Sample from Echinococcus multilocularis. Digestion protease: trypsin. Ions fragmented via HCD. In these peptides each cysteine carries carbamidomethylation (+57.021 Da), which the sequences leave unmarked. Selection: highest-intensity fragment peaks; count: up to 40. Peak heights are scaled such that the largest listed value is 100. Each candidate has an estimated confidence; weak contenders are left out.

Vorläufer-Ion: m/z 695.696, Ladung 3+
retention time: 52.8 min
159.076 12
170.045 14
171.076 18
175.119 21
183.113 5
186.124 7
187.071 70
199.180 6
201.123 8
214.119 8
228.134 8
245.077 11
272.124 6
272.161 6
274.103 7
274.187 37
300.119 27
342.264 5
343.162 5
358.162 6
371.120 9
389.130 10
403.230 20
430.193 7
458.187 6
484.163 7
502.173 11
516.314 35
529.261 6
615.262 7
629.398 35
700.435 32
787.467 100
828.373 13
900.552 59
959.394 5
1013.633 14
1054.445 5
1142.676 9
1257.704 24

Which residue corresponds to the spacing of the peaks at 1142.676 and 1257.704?
The two peaks differ by 115.028; this matches aspartate (D), residue mass 115.027.

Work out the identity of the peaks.
175.119 is y1 +R, 274.187 is y2 +V, 403.230 is y3 +E, 516.314 is y4 +L, 629.398 is y5 +L, 700.435 is y6 +A, 787.467 is y7 +S, 900.552 is y8 +I, 1013.633 is y9 +I, 1142.676 is y10 +E, 1257.704 is y11 +D, 171.076 is b2 +[Acetyl]-AG, 300.119 is b3 +E, 502.173 is b5 +SD, 615.262 is b6 +L, 828.373 is b8 +NV, 484.163 is b5-18, 272.124 is a3, 159.076 is internal SA, 183.113 is internal IS-18, 186.124 is internal NV-28, 187.071 is internal GE, 201.123 is internal IS, 214.119 is internal NV, 228.134 is internal LN, 245.077 is internal DE, 272.161 is internal ISA, 274.103 is internal GES, 343.162 is internal DLN, 358.162 is internal DEI, 389.130 is internal GESD, 430.193 is internal SDLN, 458.187 is internal NVDE

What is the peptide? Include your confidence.
* [Acetyl]-AGESDLNVDEIISALLEVR, 99%

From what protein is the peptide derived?
Serine/threonine-protein phosphatase (EmuJ_000522800, A0A068Y706), residues 2 to 20.

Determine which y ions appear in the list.
y1, y2, y3, y4, y5, y6, y7, y8, y9, y10 and y11.

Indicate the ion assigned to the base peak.
You are looking at y7 at m/z 787.467, which corresponds to the last 7 residues (SALLEVR), charge 1+.